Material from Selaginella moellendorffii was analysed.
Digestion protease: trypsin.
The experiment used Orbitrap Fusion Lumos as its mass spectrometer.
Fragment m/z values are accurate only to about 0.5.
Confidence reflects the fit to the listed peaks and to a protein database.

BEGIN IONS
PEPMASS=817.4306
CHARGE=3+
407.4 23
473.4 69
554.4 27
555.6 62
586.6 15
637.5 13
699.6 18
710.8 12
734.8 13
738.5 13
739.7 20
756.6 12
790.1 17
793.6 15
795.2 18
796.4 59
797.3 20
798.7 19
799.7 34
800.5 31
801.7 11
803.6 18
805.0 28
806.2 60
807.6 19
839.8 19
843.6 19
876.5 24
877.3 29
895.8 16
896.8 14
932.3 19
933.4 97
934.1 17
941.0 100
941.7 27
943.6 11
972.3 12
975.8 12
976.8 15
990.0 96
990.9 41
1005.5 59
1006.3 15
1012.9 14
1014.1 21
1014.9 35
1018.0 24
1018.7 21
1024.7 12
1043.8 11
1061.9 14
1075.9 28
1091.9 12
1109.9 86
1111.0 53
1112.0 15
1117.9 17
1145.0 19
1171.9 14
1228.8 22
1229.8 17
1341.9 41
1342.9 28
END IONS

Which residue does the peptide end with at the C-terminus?
Lysine [K].

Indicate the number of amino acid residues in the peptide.
Length: 23 residues.

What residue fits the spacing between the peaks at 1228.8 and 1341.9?
The gap comes to 113.1. The residue that fits is leucine or isoleucine (L/I), residue mass 113.1.

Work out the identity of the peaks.
473.4 (y5), 586.6 (y6), 699.6 (y7), 798.7 (y8), 1012.9 (y10), 1109.9 (y11), 555.6 (y11(2+)), 1117.9 (y21(2+)), 943.6 (b8), 1228.8 (b11), 1341.9 (b12), 876.5 (b16(2+)), 933.4 (b17(2+)), 990.0 (b18(2+)), 1024.7 (b9-H2O), 1018.0 (y19(2+) or b19(2+)), 1111.0 (y11+i), 1229.8 (b11+i), 1342.9 (b12+i)

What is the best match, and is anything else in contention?
SELSSYFEVEGIPTLVILGPDGK (0.99)

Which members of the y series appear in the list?
y5, y6, y7, y8, y10, y11 and y21.